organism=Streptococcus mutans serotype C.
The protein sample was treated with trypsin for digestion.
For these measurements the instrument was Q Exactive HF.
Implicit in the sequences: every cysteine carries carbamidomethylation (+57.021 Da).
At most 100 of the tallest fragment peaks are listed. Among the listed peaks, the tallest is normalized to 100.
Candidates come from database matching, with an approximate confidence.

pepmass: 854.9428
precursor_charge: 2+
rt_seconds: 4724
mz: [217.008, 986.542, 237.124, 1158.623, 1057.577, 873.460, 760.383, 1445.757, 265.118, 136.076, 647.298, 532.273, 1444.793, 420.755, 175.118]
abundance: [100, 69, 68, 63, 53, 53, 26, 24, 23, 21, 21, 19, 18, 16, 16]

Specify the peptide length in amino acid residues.
Residues: 15.

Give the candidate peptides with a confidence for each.
TYSAQTALLIDEEVR
ID confidence: 0.99
Also possible: nothing close

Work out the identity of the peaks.
- 175.118: y1 +R
- 532.273: y4 +EEV
- 647.298: y5 +D
- 760.383: y6 +I
- 873.460: y7 +L
- 986.542: y8 +L
- 1057.577: y9 +A
- 1158.623: y10 +T
- 1444.793: y13 +SAQ
- 265.118: b2 +TY
- 237.124: a2
- 136.076: Y immonium

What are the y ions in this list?
y1, y4, y5, y6, y7, y8, y9, y10 and y13.